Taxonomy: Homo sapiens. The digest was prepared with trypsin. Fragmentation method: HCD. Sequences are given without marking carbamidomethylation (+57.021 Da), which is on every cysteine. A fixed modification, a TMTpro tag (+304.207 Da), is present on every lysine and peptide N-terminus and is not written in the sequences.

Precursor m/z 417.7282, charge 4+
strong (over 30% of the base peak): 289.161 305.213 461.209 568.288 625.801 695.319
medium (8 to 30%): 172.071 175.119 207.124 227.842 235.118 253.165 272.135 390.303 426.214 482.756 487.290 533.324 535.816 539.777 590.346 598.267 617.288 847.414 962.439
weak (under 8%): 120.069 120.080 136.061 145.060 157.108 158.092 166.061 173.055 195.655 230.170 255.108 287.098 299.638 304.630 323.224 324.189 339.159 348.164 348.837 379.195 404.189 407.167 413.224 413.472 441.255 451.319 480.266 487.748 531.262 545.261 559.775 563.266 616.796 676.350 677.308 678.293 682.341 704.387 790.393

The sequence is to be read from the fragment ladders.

At charge 4+, a precursor m/z of 417.7282 gives a neutral mass of 1666.884 Da.

y series, read from the C-terminus, beginning at water plus a proton (19.018):
y1 175.119: +156.101 = R
y2 289.161: +114.042 = N
y3 404.189: +115.028 = D
y4 461.209: +57.020 = G
y5 598.267: +137.058 = H
y6 695.319: +97.052 = P
What remains between the final y ion and the whole peptide (MH+)? 972.57 = an unresolved gap

b ladder (N-terminus first), start = proton (1.007):
b2 533.324: +532.317 = a gap that may be D + L/I, or E + V, or M + P, after taking off the terminal +304.21 (this step gives no order)
b3 590.346: +57.022 = G
b4 704.387: +114.041 = N

The complement of y 695.319 lies 269.19 from b 704.387: a gap that may be L/I + R (this step gives no order)

From these steps alone: (532.317 Da)GN(269.19 Da)PHGDNR.

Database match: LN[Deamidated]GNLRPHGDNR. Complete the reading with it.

532.317 = [TMTpro]-LN[Deamidated] (calculated 532.318)
269.19 = LR (calculated 269.185)
Total: 1666.882 Da calculated, 1666.884 Da from the precursor.

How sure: 99%
Fragment assignments:
  145.060 internal N[Deamidated]G-CO
  157.108 y1-H2O
  158.092 y1-NH3
  172.071 internal GN
  173.055 internal N[Deamidated]G
  175.119 y1
  207.124 internal PH-CO
  235.118 internal PH
  272.135 y2-NH3
  287.098 internal N[Deamidated]GN
  289.161 y2
  299.638 y5(2+)
  305.213 tag ion
  339.159 y6-H2O(2+)
  348.164 y6(2+)
  379.195 y10(3+)
  390.303 a1
  404.189 y3
  407.167 internal PHGD
  413.224 p-H2O(4+)
  413.472 p-NH3(4+)
  426.214 y7(2+)
  441.255 internal GNLR
  461.209 y4
  482.756 y8(2+)
  487.290 b6(2+)
  531.262 y9-NH3(2+)
  533.324 b2
  535.816 b7(2+)
  539.777 y9(2+)
  559.775 y10-NH3(2+)
  568.288 y10(2+)
  590.346 b3
  598.267 y5
  616.796 y11-H2O(2+)
  617.288 y11-NH3(2+)
  625.801 y11(2+)
  677.308 y6-H2O
  678.293 y6-NH3
  695.319 y6
  704.387 b4